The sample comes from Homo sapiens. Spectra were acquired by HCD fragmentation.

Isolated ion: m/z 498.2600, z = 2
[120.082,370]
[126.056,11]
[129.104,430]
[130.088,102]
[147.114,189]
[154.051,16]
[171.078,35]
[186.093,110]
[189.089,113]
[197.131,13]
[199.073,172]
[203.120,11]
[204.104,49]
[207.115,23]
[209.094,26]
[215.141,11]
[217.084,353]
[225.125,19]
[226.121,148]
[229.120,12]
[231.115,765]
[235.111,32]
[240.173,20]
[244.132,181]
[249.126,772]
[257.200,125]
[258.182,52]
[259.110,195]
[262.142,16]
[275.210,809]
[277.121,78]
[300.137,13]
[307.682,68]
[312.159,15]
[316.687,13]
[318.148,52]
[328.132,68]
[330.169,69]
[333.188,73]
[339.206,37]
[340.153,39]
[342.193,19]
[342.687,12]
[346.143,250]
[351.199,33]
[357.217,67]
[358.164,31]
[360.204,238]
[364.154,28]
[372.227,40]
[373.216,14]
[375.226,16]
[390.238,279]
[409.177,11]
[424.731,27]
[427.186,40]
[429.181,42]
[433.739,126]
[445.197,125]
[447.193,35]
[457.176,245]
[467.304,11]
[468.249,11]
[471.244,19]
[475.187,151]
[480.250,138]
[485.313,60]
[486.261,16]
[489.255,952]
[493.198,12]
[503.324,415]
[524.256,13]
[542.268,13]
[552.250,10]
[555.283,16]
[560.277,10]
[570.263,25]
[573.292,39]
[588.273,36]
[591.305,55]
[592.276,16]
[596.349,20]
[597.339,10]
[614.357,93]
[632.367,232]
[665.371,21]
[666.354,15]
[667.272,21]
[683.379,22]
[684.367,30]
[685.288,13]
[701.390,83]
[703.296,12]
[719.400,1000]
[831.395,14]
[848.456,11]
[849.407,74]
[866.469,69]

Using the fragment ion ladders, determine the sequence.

The neutral mass of the precursor (m/z 498.2600, 2+) is 994.505 Da.

Here is the y series, read from the C-terminus and starting from water plus a proton (19.018):
y1 147.114: +128.096 = K
y2 275.210: +128.096 = K
y3 390.238: +115.028 = D
y4 503.324: +113.086 = L/I
y5 632.367: +129.043 = E
y6 719.400: +87.033 = S
y7 866.469: +147.069 = F
Interval from the last y ion to the full peptide (MH+): 129.04 = E

Starting from a proton (1.007), the b series reads from the N-terminus:
b2 277.121: +276.114 = a gap that could be E + F
b3 364.154: +87.033 = S
b4 493.198: +129.044 = E
b 849.407: +356.209 = a gap that this step does not resolve
The gap from the last b ion to the whole peptide (MH+, less water) is 128.10, which corresponds to K

The spectrum matches EFSELDKK, whose calculated mass is 994.497 Da. The steps do not tell L from I, so the letters chosen there are not shown by the ladders.

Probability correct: 99%
Peaks accounted for: 719.400 y_6, 489.255 precursor-18^2, 275.210 y_2, 249.126 a_2, 129.104 y_1-18, 503.324 y_4, 120.082 imm. F, 217.084 int SE, 390.238 y_3, 346.143 b_3-18, 360.204 y_6^2, 632.367 y_5, 259.110 b_2-18, 147.114 y_1, 244.132 int DK, 199.073 int SE-18, 475.187 b_4-18, 433.739 y_7^2, 445.197 int SELD, 257.200 y_2-18, 189.089 int SE-28, 130.088 y_1-17, 614.357 y_5-18, 701.390 y_6-18, 277.121 b_2, 849.407 b_7, 866.469 y_7, 330.169 int SEL, 307.682 y_5-18^2, 357.217 int LDK, 485.313 y_4-18, 258.182 y_2-17, 372.227 y_3-18, 340.153 int ELD-18, 588.273 b_5-18, 351.199 y_6-18^2, 235.111 int FS, 358.164 int ELD, 364.154 b_3, 424.731 y_7-18^2, 207.115 int FS-28, 486.261 int ELDK, 312.159 int SEL-18, 831.395 b_7-18, 316.687 y_5^2, 229.120 int LD, 493.198 b_4, 703.296 b_6-18, 848.456 y_7-18